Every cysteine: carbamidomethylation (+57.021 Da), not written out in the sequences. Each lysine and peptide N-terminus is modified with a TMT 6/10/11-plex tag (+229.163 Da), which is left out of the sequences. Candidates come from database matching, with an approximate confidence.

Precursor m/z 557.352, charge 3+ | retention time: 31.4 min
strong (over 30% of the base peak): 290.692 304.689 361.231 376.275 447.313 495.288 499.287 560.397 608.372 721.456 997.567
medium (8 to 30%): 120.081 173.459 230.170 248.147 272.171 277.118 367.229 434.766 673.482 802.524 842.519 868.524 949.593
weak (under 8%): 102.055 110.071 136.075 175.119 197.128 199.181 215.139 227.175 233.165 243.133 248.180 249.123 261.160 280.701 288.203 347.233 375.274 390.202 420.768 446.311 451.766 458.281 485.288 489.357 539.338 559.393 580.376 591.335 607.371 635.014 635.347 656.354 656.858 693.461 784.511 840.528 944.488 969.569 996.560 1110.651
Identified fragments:
102.055,immonium E
110.071,immonium H
120.081,immonium F
199.181,internal-IL-CO
215.139,internal-EI-CO
227.175,internal-IL
230.170,cleaved tag
233.165,internal-LF-CO
243.133,internal-EI
248.147,b2^2
249.123,internal-FE-CO
261.160,internal-LF
277.118,internal-FE
280.701,y3^2
304.689,b3^2
361.231,b4^2
367.229,b1
376.275,y1
390.202,internal-LFE
434.766,b5^2
447.313,y2
495.288,b2
499.287,b6^2
560.397,y3
580.376,a3
608.372,b3
673.482,y4
693.461,a4
721.456,b4
784.511,y5-H2O
802.524,y5
840.528,a5
868.524,b5
949.593,y6
969.569,a6
997.567,b6
1110.651,b7
Assignment: HQILFEILAK
Est. probability: 0.99
Modified residues: only the fixed ones
Explained intensity: 84%
Bond coverage: 9 of 9
Protein: Anoctamin-7 (ANO7, Q6IWH7)
Location: 256-265
Organism: Homo sapiens
Observed mass: 1669.034 Da

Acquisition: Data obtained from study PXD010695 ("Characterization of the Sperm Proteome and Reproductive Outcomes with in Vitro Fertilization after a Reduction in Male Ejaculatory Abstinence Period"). Species sampled: Homo sapiens. Peptides were generated by digestion with trypsin. Spectra from Orbitrap Fusion, fragmentation method HCD.